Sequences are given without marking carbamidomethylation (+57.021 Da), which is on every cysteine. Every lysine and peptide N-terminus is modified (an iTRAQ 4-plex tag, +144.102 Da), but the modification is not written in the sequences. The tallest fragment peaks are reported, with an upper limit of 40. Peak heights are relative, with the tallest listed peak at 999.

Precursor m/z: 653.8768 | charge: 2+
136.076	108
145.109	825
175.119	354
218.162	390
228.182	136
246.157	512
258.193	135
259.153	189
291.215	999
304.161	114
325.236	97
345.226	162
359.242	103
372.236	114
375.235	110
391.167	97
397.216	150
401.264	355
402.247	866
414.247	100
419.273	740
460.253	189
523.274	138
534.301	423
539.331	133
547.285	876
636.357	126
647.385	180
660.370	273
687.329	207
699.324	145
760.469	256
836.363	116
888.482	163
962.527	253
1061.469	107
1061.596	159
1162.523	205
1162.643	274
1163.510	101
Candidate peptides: {"TVSDLIDQK": "99%"}
PTMs: only the fixed ones
Elemental formula: C51[13C]6H99N13[15N]2O19
Theoretical neutral mass: 1305.7384 Da
Matched intensity: 69%
Organism: Mus musculus
Neutral mass: 1305.739 Da
Fragment annotation: 291.215 -> y1 +K | 419.273 -> y2 +Q | 534.301 -> y3 +D | 647.385 -> y4 +I | 760.469 -> y5 +L | 962.527 -> y7 +SD | 1061.596 -> y8 +V | 246.157 -> b1 +T | 345.226 -> b2 +V | 547.285 -> b4 +SD | 660.370 -> b5 +L | 888.482 -> b7 +ID | 401.264 -> y2-H2O | 402.247 -> y2-NH3 | 414.247 -> b3-H2O | 218.162 -> a1 | 145.109 -> whole tag

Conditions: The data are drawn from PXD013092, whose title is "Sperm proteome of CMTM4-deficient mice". This one is from Mus musculus. Sample conditions: material: sperm; itraq mix: Cmtm4 knockout and wild type. The proteins underwent trypsin digestion. Instrument used: Q Exactive.